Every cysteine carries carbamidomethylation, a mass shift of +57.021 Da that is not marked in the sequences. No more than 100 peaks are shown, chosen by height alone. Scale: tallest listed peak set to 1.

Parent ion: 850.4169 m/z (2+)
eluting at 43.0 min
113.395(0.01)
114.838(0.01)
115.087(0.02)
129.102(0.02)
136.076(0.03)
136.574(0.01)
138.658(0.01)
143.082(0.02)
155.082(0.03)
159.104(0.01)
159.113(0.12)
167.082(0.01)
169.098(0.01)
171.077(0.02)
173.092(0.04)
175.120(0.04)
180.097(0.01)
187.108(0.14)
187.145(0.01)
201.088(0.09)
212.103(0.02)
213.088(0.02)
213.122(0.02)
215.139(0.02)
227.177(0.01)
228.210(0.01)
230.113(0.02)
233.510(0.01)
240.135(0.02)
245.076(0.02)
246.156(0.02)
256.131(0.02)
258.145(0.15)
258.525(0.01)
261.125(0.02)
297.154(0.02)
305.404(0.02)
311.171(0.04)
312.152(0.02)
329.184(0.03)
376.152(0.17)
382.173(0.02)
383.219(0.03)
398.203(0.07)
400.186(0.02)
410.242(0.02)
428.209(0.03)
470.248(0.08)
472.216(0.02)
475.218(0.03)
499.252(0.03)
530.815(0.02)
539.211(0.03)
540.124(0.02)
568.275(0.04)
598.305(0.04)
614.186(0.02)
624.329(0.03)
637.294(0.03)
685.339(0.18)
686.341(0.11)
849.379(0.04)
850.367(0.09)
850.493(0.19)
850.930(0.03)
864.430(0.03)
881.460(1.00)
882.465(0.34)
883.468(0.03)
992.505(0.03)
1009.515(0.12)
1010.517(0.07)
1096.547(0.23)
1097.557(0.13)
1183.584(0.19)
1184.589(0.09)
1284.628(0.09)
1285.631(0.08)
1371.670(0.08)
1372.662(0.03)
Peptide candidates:
#1 SVAASTSSQPVSQSHAR | 90%
Molecular formula: C68H114N24O27
Error: -5.5 ppm
Explained intensity: 73%
Bond coverage: 14 of 16
From protein: Arf-GAP domain and FG repeat-containing protein 2 (AGFG2, O95081)
Location: 187-203
Protein's organism: Homo sapiens
Precursor neutral mass: 1698.819 Da
Stretches of unproven order: S1-V2, P10-V11
Annotated peaks: 115.09 -> internal AA-CO, 143.08 -> internal AA, 159.11 -> a2, 169.10 -> b2-H2O, 175.12 -> y1, 187.11 -> b2, 212.10 -> internal AAS-H2O, 230.11 -> internal AAS, 240.14 -> b3-H2O, 246.16 -> y2, 258.15 -> b3, 311.17 -> b4-H2O, 329.18 -> b4, 383.22 -> y3, 398.20 -> b5-H2O, 400.19 -> internal SSQP, 470.25 -> y4, 499.25 -> b6-H2O, 598.31 -> y5, 685.34 -> y6, 686.34 -> y6+i, 864.43 -> y8-NH3, 881.46 -> y8, 882.47 -> y8+i, 883.47 -> y8+2i, 992.51 -> y9-NH3, 1009.52 -> y9, 1010.52 -> y9+i, 1096.55 -> y10, 1097.56 -> y10+i, 1183.58 -> y11, 1184.59 -> y11+i, 1284.63 -> y12, 1285.63 -> y12+i, 1371.67 -> y13, 1372.66 -> y13+i

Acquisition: The sample was taken from Homo sapiens. The data were collected using HCD fragmentation.